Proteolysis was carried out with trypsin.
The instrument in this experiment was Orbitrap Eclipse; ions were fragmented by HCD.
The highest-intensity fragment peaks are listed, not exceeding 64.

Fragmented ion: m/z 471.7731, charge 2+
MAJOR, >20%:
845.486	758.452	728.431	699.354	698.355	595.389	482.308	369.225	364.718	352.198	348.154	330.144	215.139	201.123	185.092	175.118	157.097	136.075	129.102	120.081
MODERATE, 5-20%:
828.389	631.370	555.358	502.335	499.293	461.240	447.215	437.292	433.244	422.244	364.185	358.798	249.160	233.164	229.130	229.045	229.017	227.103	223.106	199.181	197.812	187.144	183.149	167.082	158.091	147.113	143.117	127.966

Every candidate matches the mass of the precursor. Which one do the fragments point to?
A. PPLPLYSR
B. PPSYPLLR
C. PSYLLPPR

C: PSYLLPPR. Tally of matched b and y ions: 2 for A, 2 for B and 9 for C.

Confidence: secure
Assigned peaks: immonium Y = 136.075, a2 = 157.097, y1-NH3 = 158.091, b2-H2O = 167.082, y1 = 175.118, b2 = 185.092, b3-H2O = 330.144, b3 = 348.154, y3-NH3 = 352.198, int(SYL) = 364.185, y3 = 369.225, a4 = 433.244, b4 = 461.240, y4 = 482.308, y5 = 595.389, y6 = 758.452, y7 = 845.486